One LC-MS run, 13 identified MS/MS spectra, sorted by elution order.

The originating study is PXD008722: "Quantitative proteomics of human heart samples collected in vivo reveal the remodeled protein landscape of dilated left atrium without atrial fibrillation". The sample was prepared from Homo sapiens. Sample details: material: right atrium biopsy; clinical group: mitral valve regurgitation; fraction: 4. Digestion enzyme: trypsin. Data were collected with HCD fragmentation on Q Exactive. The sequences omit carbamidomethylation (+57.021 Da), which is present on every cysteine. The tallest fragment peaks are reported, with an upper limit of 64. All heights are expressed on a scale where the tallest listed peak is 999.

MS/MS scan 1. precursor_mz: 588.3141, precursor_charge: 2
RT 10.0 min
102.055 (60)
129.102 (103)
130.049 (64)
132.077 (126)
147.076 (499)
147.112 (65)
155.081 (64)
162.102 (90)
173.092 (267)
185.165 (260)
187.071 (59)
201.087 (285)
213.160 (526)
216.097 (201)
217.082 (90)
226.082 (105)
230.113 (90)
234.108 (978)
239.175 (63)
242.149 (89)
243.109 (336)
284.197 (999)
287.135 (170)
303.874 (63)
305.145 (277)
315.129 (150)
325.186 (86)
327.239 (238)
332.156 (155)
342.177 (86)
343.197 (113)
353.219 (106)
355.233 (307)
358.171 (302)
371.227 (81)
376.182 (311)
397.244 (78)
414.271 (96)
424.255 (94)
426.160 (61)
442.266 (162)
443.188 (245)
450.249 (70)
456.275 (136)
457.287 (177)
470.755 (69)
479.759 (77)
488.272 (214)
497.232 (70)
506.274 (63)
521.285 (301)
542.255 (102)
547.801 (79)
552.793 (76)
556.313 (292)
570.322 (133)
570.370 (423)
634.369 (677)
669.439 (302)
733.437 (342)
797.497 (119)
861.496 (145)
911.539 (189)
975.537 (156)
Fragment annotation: 147.112 y1; 450.249 y3; 521.285 y4; 634.369 y5; 733.437 y6; 861.496 y7; 975.537 y8; 488.272 y8^2; 552.793 y9^2; 201.087 b2; 315.129 b3; 443.188 b4; 542.255 b5; 129.102 y1-H2O; 457.287 y4-CH4SO; 570.370 y5-CH4SO; 669.439 y6-CH4SO; 797.497 y7-CH4SO; 911.539 y8-CH4SO; 456.275 y8-CH4SO^2; 479.759 y8-NH3^2; 426.160 b4-NH3; 173.092 a2; 287.135 a3; 556.313 precursor-CH4SO^2; 284.197 internal VLA; 342.177 internal NQV; 102.055 immonium E
First choice: AENQVLAM[Oxidation]RK - confident
Calculated mass: 1174.6128 Da | Precursor error: +0.7 ppm | Explained intensity: 49% | Bond coverage: 8 of 9 | Taxon: Homo sapiens

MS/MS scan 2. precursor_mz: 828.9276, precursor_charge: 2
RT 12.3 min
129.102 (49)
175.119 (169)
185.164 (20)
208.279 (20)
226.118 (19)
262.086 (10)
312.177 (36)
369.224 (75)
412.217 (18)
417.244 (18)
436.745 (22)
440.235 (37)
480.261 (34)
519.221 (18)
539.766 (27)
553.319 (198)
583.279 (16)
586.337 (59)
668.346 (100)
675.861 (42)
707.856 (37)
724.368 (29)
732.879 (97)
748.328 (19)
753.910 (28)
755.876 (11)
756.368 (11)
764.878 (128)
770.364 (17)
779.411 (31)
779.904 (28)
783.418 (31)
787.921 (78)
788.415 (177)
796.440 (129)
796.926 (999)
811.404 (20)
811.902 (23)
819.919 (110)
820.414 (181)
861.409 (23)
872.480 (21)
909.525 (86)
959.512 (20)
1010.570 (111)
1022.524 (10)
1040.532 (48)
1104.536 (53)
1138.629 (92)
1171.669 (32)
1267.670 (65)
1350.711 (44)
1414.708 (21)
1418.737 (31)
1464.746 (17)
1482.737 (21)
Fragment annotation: 175.119 y1; 312.177 y2; 440.235 y3; 553.319 y4; 668.346 y5; 796.440 y6; 909.525 y7; 1010.570 y8; 1138.629 y9; 1267.670 y10; 1414.708 y11; 707.856 y11^2; 764.878 y12^2; 519.221 b4; 748.328 b6; 861.409 b7; 1104.536 b9; 1482.737 b12; 779.411 y6-NH3; 1350.711 y11-CH4SO; 675.861 y11-CH4SO^2; 1464.746 y12-CH4SO; 732.879 y12-CH4SO^2; 755.876 y12-H2O^2; 756.368 y12-NH3^2; 226.118 b2-NH3; 583.279 b5-CH4SO; 1040.532 b9-CH4SO; 1418.737 b12-CH4SO; 796.926 precursor-CH4SO^2; 819.919 precursor-H2O^2; 820.414 precursor-NH3^2; 262.086 internal NM[Oxidation]
First choice: KNM[Oxidation]EQTIKDLQHR - confident
Calculated mass: 1655.8413 Da | Precursor error: -0.4 ppm | Explained intensity: 78% | Bond coverage: 12 of 12

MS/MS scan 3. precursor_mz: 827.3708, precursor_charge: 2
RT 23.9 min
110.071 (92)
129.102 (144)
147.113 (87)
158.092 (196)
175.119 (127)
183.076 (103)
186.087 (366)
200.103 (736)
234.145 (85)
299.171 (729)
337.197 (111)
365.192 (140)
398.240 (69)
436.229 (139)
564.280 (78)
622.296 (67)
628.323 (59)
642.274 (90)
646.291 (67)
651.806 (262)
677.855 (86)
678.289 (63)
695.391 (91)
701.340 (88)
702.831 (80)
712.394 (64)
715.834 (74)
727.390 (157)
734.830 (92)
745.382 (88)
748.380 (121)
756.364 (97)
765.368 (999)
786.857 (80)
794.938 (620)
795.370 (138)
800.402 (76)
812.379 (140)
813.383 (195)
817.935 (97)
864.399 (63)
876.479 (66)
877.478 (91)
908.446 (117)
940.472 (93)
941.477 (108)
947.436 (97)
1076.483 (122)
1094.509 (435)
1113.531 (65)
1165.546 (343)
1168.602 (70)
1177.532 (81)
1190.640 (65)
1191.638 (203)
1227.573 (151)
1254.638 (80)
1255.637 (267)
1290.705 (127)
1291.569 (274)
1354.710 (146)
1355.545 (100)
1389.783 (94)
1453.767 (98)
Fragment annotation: 175.119 y1; 564.280 y4; 701.340 y5; 864.399 y6; 678.289 y10^2; 734.830 y11^2; 186.087 b2; 299.171 b3; 800.402 y6-CH4SO; 947.436 y7-CH4SO; 1076.483 y8-CH4SO; 1177.532 y9-CH4SO; 1291.569 y10-CH4SO; 646.291 y10-CH4SO^2; 702.831 y11-CH4SO^2; 158.092 a2; 795.370 precursor-CH4SO^2; 110.071 immonium H
First choice: NAINTEM[Oxidation]YHEIM[Oxidation]R - confident
Calculated mass: 1652.7287 Da | Precursor error: -1.0 ppm | Explained intensity: 27% | Bond coverage: 6 of 12 | Taxon: Homo sapiens
Further peaks fit a co-eluting peptide: AQVVSNLKGISM[Oxidation]SSSK [z=2] - 147.113 y1; 200.103 b2; 234.145 y2; 398.240 b4; 642.274 y6; 712.394 b7; 812.379 y8; 940.472 y9; 1254.638 y12

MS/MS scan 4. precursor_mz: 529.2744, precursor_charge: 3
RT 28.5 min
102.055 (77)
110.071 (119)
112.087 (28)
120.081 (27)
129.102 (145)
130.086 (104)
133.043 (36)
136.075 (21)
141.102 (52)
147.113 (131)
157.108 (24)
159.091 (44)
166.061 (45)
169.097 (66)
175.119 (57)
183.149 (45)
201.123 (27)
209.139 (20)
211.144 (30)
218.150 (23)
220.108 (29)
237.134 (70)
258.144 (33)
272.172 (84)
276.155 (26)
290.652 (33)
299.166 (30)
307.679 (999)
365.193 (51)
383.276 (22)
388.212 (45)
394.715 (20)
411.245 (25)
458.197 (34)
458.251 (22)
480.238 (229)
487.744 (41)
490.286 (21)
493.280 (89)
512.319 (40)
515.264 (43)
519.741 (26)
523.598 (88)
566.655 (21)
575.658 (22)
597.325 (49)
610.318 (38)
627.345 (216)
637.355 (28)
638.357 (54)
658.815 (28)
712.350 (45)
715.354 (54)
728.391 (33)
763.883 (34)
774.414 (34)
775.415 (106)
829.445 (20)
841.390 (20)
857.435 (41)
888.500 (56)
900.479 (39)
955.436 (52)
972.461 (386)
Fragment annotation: 175.119 y1; 272.172 y2; 307.679 y4^2; 365.193 y5^2; 480.238 y7^2; 658.815 y10^2; 715.354 y11^2; 383.276 b3; 512.319 b4; 627.345 b5; 728.391 b6; 857.435 b7; 972.461 b8; 157.108 y1-H2O; 411.245 y3-NH3; 597.325 y4-NH3; 299.166 y4-NH3^2; 712.350 y5-NH3; 841.390 y6-NH3; 610.318 b5-NH3; 955.436 b8-NH3; 829.445 a7; 523.598 precursor-NH3^3; 102.055 immonium E; 112.087 immonium R-NH3; 159.091 immonium W
First choice: RLIEDTEDWRPR - confident
Calculated mass: 1584.8009 Da | Precursor error: +0.3 ppm | Explained intensity: 60% | Bond coverage: 10 of 11 | Taxon: Homo sapiens

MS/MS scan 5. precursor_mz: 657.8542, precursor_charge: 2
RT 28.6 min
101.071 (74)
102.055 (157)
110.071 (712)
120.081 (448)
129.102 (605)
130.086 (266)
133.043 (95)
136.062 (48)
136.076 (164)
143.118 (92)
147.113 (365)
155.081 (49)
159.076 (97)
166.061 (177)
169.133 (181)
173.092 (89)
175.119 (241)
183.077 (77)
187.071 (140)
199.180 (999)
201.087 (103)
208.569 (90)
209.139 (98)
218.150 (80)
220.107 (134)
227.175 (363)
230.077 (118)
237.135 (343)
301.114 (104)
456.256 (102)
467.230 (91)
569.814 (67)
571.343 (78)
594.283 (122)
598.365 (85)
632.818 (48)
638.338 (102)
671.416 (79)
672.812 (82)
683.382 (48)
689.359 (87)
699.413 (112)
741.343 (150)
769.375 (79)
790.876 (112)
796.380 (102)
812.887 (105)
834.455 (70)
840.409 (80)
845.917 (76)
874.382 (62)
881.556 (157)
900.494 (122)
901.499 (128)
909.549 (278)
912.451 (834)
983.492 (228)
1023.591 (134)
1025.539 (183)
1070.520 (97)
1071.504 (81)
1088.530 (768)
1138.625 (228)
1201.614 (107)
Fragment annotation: 1088.530 y11; 1201.614 y12; 227.175 b2; 598.365 b6; 699.413 b7; 909.549 b9; 1023.591 b10; 1138.625 b11; 569.814 b11^2; 159.076 y2-H2O; 1070.520 y11-H2O; 1071.504 y11-NH3; 199.180 a2; 671.416 a7; 881.556 a9; 301.114 internal NDA; 456.256 internal TRTP
First choice: LLGGTRTPINDAS - confident
Calculated mass: 1313.6939 Da | Precursor error: -0.1 ppm | Explained intensity: 33% | Bond coverage: 7 of 12 | Taxon: Homo sapiens

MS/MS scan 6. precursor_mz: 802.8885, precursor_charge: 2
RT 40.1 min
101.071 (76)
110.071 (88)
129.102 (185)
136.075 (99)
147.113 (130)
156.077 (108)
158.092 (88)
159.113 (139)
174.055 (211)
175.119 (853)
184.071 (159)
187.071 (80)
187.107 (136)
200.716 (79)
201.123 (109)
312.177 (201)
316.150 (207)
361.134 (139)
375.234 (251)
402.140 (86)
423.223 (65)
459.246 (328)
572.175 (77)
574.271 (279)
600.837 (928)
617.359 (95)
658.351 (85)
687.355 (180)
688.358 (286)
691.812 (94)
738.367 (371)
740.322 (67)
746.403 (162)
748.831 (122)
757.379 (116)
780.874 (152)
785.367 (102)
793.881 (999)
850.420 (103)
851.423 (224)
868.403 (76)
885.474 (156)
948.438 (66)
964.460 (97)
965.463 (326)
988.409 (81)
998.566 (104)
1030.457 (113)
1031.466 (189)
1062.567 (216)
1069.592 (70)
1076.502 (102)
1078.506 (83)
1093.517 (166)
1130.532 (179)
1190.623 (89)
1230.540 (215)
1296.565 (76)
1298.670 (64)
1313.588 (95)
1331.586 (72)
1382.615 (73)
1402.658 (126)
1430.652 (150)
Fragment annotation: 175.119 y1; 375.234 y3; 617.359 y5; 746.403 y6; 600.837 y10^2; 658.351 y11^2; 738.367 y12^2; 988.409 b8; 1230.540 b10; 1331.586 b11; 1430.652 b12; 158.092 y1-NH3; 885.474 y7-NH3; 998.566 y8-NH3; 1069.592 y9-NH3; 1298.670 y11-NH3; 572.175 b5-H2O; 1402.658 a12; 793.881 precursor-H2O^2; 201.123 internal TV
First choice: ECDNALRELETVR - confident
Calculated mass: 1603.7624 Da | Precursor error: +0.0 ppm | Explained intensity: 45% | Bond coverage: 8 of 12 | Taxon: Homo sapiens

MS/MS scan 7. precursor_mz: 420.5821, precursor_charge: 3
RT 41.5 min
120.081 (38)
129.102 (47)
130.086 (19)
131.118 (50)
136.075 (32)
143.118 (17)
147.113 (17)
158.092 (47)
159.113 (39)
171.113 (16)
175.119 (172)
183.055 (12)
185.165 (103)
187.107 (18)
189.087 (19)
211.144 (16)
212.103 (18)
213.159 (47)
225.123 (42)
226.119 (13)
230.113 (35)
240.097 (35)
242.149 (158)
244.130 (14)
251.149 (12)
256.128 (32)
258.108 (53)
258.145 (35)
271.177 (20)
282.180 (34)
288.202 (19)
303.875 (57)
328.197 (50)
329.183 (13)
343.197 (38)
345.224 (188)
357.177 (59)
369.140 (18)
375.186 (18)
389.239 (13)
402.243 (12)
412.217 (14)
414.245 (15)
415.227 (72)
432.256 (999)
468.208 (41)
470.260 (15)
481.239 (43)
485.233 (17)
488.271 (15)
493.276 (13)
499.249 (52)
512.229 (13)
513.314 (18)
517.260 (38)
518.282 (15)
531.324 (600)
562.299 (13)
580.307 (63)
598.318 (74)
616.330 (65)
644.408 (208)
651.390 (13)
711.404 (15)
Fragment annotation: 175.119 y1; 288.202 y2; 345.224 y3; 432.256 y4; 531.324 y5; 644.408 y6; 242.149 b2; 343.197 b3; 517.260 b5; 616.330 b6; 158.092 y1-NH3; 271.177 y2-NH3; 328.197 y3-NH3; 414.245 y4-H2O; 415.227 y4-NH3; 513.314 y5-H2O; 225.123 b2-NH3; 412.217 b4-H2O; 499.249 b5-H2O; 598.318 b6-H2O; 711.404 b7-H2O; 143.118 internal GL-CO; 159.113 internal SV-CO; 171.113 internal GL; 185.165 internal VL-CO; 187.107 internal SV; 189.087 internal TS; 212.103 internal QT-H2O; 213.159 internal VL; 226.119 internal VSG-H2O; 230.113 internal QT; 244.130 internal VSG; 258.145 internal SGL; 375.186 internal TSSV
First choice: LQTSSVLVSGLR - confident
Calculated mass: 1258.7245 Da | Precursor error: -0.0 ppm | Explained intensity: 80% | Bond coverage: 9 of 11 | Taxon: Homo sapiens

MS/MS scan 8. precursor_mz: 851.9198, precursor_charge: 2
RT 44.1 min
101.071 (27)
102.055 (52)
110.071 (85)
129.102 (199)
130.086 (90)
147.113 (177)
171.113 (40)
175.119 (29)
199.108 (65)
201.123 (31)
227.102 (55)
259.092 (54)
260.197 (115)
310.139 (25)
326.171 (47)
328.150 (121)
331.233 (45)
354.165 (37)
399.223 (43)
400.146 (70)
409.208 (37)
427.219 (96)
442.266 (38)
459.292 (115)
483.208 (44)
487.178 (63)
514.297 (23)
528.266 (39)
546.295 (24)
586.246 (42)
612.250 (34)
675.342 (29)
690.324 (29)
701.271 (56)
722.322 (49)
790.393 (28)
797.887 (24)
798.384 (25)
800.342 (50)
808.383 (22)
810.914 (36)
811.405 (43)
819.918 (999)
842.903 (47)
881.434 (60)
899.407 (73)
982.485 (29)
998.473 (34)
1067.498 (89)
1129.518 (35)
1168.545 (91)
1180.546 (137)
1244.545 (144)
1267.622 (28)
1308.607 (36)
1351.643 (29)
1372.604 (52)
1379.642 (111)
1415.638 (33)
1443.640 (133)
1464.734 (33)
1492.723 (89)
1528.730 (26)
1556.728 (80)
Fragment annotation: 147.113 y1; 260.197 y2; 331.233 y3; 459.292 y4; 546.295 y9^2; 675.342 y11^2; 354.165 b3; 483.208 b4; 612.250 b5; 881.434 b7; 982.485 b8; 1129.518 b9; 1244.545 b10; 1372.604 b11; 1443.640 b12; 722.322 b12^2; 1556.728 b13; 129.102 y1-H2O; 130.086 y1-NH3; 442.266 y4-NH3; 514.297 y9-CH4SO^2; 1180.546 b10-CH4SO; 1308.607 b11-CH4SO; 1379.642 b12-CH4SO; 1492.723 b13-CH4SO; 326.171 a3; 1415.638 a12; 1528.730 a13; 819.918 precursor-CH4SO^2; 101.071 immonium Q; 102.055 immonium E
First choice: [Gln->pyro-Glu]-QLEEELRTM[Oxidation]DQALK - confident
Calculated mass: 1701.8244 Da | Precursor error: +0.4 ppm | Explained intensity: 66% | Bond coverage: 10 of 13

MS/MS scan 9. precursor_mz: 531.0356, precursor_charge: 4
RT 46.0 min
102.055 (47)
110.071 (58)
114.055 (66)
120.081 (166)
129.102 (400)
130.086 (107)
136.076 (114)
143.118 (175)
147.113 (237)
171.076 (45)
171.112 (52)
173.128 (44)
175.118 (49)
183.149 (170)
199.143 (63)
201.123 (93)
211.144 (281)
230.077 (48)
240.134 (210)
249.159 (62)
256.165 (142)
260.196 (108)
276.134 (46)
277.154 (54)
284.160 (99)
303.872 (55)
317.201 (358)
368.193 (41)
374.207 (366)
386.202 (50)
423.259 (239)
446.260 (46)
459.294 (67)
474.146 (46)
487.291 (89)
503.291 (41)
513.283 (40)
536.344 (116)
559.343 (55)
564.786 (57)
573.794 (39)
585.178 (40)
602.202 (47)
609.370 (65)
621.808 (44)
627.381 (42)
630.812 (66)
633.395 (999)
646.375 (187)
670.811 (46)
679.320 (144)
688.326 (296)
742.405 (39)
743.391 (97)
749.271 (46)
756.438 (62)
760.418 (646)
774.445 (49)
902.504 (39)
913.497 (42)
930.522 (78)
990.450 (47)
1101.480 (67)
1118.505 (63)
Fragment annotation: 147.113 y1; 260.196 y2; 423.259 y3; 536.344 y4; 633.395 y5; 317.201 y5^2; 386.202 b3; 627.381 b5; 774.445 b6; 902.504 b7; 573.794 b9^2; 630.812 b10^2; 688.326 b11^2; 129.102 y1-H2O; 130.086 y1-NH3; 240.134 b2-H2O; 368.193 b3-H2O; 609.370 b5-H2O; 756.438 b6-H2O; 564.786 b9-H2O^2; 621.808 b10-H2O^2; 679.320 b11-H2O^2; 102.055 a1; 183.149 internal IP-CO; 211.144 internal IP; 230.077 internal DN; 249.159 internal LY-CO; 276.134 internal FQ; 277.154 internal LY; 374.207 internal PLY; 474.146 internal EDND; 487.291 internal IPLY; 120.081 immonium F; 136.076 immonium Y
First choice: EKQKLFQEDNDIPLYLK - confident
Calculated mass: 2120.1154 Da | Precursor error: -1.0 ppm | Explained intensity: 67% | Bond coverage: 12 of 16 | Taxon: Homo sapiens

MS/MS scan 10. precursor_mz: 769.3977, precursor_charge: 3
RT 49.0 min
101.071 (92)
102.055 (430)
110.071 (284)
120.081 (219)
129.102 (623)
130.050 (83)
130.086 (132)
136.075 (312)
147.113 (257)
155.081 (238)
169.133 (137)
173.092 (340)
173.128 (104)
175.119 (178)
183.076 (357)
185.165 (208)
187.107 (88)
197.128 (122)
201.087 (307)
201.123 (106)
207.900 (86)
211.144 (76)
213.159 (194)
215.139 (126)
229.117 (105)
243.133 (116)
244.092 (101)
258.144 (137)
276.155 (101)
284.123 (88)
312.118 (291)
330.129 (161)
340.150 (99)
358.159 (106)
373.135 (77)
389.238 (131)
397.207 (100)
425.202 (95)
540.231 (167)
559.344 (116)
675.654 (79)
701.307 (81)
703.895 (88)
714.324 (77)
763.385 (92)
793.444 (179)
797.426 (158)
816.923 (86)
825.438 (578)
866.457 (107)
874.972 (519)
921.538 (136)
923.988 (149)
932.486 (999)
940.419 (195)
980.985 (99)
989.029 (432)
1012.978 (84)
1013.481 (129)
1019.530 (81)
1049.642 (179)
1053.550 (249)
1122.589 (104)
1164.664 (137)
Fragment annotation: 147.113 y1; 276.155 y2; 389.238 y3; 559.344 y5; 793.444 y7; 921.538 y8; 1049.642 y9; 1164.664 y10; 703.895 y12^2; 825.438 y14^2; 874.972 y15^2; 932.486 y16^2; 989.029 y17^2; 1053.550 y18^2; 201.087 b2; 330.129 b3; 129.102 y1-H2O; 130.086 y1-NH3; 258.144 y2-H2O; 816.923 y14-NH3^2; 866.457 y15-NH3^2; 183.076 b2-H2O; 312.118 b3-H2O; 425.202 b4-H2O; 540.231 b5-H2O; 102.055 a1; 173.092 a2; 763.385 precursor-H2O^3; 201.123 internal LD-CO; 215.139 internal EL-CO; 229.117 internal LD; 243.133 internal EL; 244.092 internal NE; 340.150 internal ELD-H2O; 358.159 internal ELD; 373.135 internal NEE; 136.075 immonium Y
First choice: EAELDVNEELDKKYAGLLEK - confident
Calculated mass: 2305.1689 Da | Precursor error: +1.0 ppm | Explained intensity: 71% | Bond coverage: 14 of 19 | Taxon: Homo sapiens

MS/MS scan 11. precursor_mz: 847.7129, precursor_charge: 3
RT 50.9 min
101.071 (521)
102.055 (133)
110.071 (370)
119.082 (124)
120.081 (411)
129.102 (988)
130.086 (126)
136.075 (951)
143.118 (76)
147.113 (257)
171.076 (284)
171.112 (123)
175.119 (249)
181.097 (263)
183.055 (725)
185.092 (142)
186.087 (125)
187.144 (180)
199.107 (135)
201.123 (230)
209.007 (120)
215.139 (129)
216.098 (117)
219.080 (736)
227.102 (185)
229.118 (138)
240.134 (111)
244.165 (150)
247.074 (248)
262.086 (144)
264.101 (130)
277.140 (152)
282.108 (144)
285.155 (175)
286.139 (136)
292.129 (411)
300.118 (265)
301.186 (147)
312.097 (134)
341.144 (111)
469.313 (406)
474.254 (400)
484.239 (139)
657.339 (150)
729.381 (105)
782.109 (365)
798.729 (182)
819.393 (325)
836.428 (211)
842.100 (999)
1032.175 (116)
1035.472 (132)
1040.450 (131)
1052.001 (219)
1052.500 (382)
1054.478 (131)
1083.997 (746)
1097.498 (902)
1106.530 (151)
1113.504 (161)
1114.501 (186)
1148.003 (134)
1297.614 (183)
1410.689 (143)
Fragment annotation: 147.113 y1; 474.254 y4; 1106.530 y9; 1035.472 y18^2; 1083.997 y19^2; 247.074 b2; 129.102 y1-H2O; 130.086 y1-NH3; 229.118 y4-NH3^2; 1052.001 y19-CH4SO^2; 219.080 a2; 101.071 immonium Q; 102.055 immonium E; 1052.500 y19-CH4SO^2 13C
First choice: DMQPSMESDMALVKDM[Oxidation]ELPTEK - fairly confident
Calculated mass: 2540.1154 Da | Precursor error: +0.6 ppm | Explained intensity: 30% | Bond coverage: 6 of 21 | Taxon: Homo sapiens

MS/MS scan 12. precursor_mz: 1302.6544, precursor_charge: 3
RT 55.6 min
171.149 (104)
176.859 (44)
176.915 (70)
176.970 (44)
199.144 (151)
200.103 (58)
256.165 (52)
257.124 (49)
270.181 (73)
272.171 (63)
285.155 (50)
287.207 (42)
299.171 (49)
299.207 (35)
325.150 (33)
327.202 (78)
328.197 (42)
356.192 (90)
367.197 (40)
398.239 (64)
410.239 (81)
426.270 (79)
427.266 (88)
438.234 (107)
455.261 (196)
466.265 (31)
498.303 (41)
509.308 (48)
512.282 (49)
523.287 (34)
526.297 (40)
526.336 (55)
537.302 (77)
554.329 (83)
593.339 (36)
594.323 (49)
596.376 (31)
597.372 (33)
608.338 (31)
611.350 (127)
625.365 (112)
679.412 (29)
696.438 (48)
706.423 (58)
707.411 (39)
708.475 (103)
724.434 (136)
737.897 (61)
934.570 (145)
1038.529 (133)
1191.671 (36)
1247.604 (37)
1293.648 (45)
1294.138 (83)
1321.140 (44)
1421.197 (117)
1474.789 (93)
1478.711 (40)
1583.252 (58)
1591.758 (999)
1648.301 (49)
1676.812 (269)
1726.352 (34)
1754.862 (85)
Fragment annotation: 272.171 y2; 708.475 y6; 934.570 y8; 1191.671 y10; 1474.789 y13; 737.897 y13^2; 1038.529 y18^2; 1247.604 y22^2; 1321.140 y23^2; 1421.197 y25^2; 1478.711 y26^2; 1591.758 y28^2; 1648.301 y29^2; 1676.812 y30^2; 1726.352 y31^2; 1754.862 y32^2; 199.144 b2; 270.181 b3; 398.239 b4; 455.261 b5; 554.329 b6; 611.350 b7; 724.434 b8; 1583.252 y28-NH3^2; 438.234 b5-NH3; 537.302 b6-NH3; 593.339 b7-H2O; 594.323 b7-NH3; 706.423 b8-H2O; 707.411 b8-NH3; 171.149 a2; 427.266 a5; 526.336 a6; 696.438 a8; 200.103 internal AQ; 257.124 internal AQG; 285.155 internal QGV; 299.171 internal VAQ; 327.202 internal GVGI; 356.192 internal VAQG
First choice: VVAQGVGIPEDSIFTMADRGECVPGEQEPEPILIPR - fairly confident
Calculated mass: 3904.9339 Da | Precursor error: +1.9 ppm | Explained intensity: 78% | Bond coverage: 17 of 35 | Taxon: Homo sapiens

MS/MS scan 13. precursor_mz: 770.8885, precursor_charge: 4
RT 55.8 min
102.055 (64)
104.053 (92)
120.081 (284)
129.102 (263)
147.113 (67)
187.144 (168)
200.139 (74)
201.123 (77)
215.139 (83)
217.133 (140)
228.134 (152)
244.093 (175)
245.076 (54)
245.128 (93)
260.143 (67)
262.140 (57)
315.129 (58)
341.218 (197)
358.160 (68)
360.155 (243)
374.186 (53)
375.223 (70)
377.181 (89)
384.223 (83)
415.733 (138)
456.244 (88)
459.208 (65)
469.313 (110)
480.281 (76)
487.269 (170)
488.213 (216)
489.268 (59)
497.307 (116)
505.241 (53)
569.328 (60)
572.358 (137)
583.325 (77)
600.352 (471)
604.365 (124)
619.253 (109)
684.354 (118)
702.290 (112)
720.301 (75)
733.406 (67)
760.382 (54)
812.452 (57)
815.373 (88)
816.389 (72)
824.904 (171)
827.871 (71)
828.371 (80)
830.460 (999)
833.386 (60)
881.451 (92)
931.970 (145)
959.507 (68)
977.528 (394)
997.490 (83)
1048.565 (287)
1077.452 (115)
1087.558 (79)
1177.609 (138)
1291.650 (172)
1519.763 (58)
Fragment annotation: 147.113 y1; 262.140 y2; 375.223 y3; 604.365 y5; 733.406 y6; 830.460 y7; 415.733 y7^2; 977.528 y8; 489.268 y8^2; 1048.565 y9; 1177.609 y10; 1291.650 y11; 1519.763 y13; 760.382 y13^2; 824.904 y14^2; 881.451 y15^2; 931.970 y16^2; 997.490 y17^2; 260.143 b2; 374.186 b3; 487.269 b4; 600.352 b5; 959.507 b8; 1087.558 b9; 129.102 y1-H2O; 812.452 y7-H2O; 816.389 y14-NH3^2; 583.325 b5-NH3; 572.358 a5; 187.144 internal TI-CO; 200.139 internal NL-CO; 215.139 internal TI; 217.133 internal PF-CO; 228.134 internal NL; 244.093 internal DQ; 245.076 internal ED; 245.128 internal PF; 315.129 internal NEA; 341.218 internal NLI; 358.160 internal IED; 360.155 internal PFD; 456.244 internal PETK; 459.208 internal TIED; 469.313 internal KNLI; 488.213 internal PFDQ; 569.328 internal PETKL; 619.253 internal PFDQM; 684.354 internal PETKLD; 720.301 internal PFDQMT; 102.055 immonium E; 104.053 immonium M; 120.081 immonium F
First choice: MKNLIPFDQMTIEDLNEAFPETKLDK - confident
Calculated mass: 3079.5246 Da | Precursor error: +0.1 ppm | Explained intensity: 88% | Bond coverage: 20 of 25 | Taxon: Homo sapiens